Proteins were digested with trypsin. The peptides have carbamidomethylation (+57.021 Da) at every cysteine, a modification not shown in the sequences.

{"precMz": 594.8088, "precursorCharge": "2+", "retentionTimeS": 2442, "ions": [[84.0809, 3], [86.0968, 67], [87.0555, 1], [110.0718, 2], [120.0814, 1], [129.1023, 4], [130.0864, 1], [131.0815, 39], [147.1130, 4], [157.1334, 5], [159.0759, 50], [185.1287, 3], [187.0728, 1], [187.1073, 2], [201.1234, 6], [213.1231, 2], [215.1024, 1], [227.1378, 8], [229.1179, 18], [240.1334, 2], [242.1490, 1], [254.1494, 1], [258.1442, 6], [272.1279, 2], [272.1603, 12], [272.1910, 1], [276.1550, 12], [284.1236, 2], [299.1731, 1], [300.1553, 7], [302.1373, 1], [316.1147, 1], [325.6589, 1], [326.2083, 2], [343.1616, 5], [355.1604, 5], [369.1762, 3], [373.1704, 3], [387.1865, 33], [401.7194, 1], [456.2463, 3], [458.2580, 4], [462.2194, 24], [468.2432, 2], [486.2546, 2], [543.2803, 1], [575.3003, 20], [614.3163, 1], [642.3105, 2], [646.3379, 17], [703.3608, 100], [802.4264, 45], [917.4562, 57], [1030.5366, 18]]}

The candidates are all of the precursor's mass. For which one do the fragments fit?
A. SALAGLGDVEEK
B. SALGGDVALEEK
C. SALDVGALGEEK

Best fit: C
Matching b and y ions: 6 for A, 6 for B and 16 for C.

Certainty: 0.99
Peak assignments:
y7: 703.3608
imm. L/I: 86.0968
y9: 917.4562
b2: 159.0759
y8: 802.4264
a2: 131.0815
b4: 387.1865
y4: 462.2194
y5: 575.3003
internal-LD: 229.1179
y10: 1030.5366
y6: 646.3379
y2: 276.1550
b3: 272.1603
internal-ALD: 300.1553
y2-H2O: 258.1442
internal-LD-CO: 201.1234
internal-AL-CO: 157.1334
internal-DVGA: 343.1616
y1: 147.1130
y1-H2O: 129.1023
a5: 458.2580
b4-H2O: 369.1762
internal-AL: 185.1287
imm. K-NH3: 84.0809
b5: 486.2546
internal-DV-CO: 187.1073
b5-H2O: 468.2432
b3-H2O: 254.1494
b6: 543.2803
internal-GALG: 299.1731
y1-NH3: 130.0864
internal-GEE: 316.1147
internal-DV: 215.1024
y8++: 401.7194
b7: 614.3163
internal-GE: 187.0728
internal-GAL: 242.1490